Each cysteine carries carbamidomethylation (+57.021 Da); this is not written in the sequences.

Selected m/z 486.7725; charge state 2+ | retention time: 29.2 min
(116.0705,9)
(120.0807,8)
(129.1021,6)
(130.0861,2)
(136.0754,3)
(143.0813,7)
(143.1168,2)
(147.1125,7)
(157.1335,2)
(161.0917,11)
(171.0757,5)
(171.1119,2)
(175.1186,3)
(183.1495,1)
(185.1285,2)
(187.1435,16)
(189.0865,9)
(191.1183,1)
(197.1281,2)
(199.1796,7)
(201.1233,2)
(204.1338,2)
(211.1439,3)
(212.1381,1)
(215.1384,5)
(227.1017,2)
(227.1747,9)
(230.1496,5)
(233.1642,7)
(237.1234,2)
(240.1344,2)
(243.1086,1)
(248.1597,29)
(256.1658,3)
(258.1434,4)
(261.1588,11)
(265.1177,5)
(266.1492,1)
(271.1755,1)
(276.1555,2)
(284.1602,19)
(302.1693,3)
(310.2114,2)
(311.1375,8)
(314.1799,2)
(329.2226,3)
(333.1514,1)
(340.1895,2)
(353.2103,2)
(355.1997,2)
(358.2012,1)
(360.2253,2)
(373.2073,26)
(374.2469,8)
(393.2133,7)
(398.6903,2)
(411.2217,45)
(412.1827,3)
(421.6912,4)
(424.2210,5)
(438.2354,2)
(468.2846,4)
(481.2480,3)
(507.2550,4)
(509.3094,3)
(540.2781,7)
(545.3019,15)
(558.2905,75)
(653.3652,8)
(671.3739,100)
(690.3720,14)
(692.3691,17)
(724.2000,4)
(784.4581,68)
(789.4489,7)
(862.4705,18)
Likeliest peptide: STLLFYTK
Confidence: confident, 99%
Competing matches: none close
PTMs: none | Precursor error: -2.4 ppm | Intensity explained: 71% | Protein match: NADH dehydrogenase [ubiquinone] iron-sulfur protein 4, mitochondrial (PPAR00522_LOCUS16427, A0A7S0VGQ2) | Protein positions: 123-130 | Precursor neutral mass: 971.530 Da | Stretches of unproven order: S1-T2
Peak assignments:
imm(F)	120.08
y1-18	129.10
y1-17	130.09
imm(Y)	136.08
y1	147.11
a2	161.09
b2-18	171.08
TL-28 internal	187.14
b2	189.09
TL-18 internal	197.13
LL-28 internal	199.18
TL internal	215.14
LL internal	227.17
y2-18	230.15
LF-28 internal	233.16
YT-28 internal	237.12
y2	248.16
LF internal	261.16
YT internal	265.12
b3-18	284.16
b3	302.17
FY internal	311.14
y3-18	393.21
y3	411.22
FYT internal	412.18
LFY internal	424.22
y4-18	540.28
y4	558.29
y5-18	653.37
y5	671.37
y6	784.46

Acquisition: Sample origin: Polytomella sp. SAG 198.80. Conditions of this sample: strain: SAG 198.80; material: cells; medium: HBP medium with butyrate (1 gC/L); time: exponential growth phase. Protein digestion was performed with trypsin. These spectra were measured on Q Exactive HF.